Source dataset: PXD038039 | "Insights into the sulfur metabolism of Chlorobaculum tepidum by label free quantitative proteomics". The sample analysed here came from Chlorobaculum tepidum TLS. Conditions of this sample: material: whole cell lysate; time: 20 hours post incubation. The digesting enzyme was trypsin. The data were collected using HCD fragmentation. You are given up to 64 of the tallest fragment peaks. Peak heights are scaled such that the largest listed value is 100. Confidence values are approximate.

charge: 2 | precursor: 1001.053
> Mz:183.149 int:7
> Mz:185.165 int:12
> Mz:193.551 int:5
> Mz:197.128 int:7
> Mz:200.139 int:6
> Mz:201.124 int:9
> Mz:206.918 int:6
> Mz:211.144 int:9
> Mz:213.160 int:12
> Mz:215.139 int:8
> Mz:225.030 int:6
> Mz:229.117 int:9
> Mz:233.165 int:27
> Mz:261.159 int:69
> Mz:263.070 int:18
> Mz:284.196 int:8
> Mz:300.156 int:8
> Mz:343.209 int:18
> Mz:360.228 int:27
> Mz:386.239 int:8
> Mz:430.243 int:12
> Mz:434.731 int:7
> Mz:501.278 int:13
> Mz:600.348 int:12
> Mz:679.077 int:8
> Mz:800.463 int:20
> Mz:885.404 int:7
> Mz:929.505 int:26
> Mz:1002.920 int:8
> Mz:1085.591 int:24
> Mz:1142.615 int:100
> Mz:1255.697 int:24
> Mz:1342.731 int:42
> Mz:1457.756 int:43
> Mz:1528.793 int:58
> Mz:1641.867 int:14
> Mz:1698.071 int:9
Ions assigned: 185.165 (internal-VI-28), 201.124 (internal-SL), 213.160 (internal-VI), 229.117 (internal-VE), 233.165 (a2), 261.159 (b2), 284.196 (internal-VIA), 300.156 (internal-IAD), 343.209 (y3), 360.228 (b3), 430.243 (y4), 501.278 (y5), 600.348 (y6), 800.463 (y8), 929.505 (y9), 1085.591 (y11), 1142.615 (y12), 1255.697 (y13), 1342.731 (y14), 1457.756 (y15), 1528.793 (y16), 1641.867 (y17)
Peptide: LFVIADSLGGVESLVASPAR
Conf.: confident
Modifications: none
Calculated monoisotopic mass: 2000.0942 Da
Intensity explained: 83%
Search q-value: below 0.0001
Measured neutral mass: 2000.091 Da
Residues whose order the peaks leave open: L1-F2, G10-V11, S13-L14, P18-R20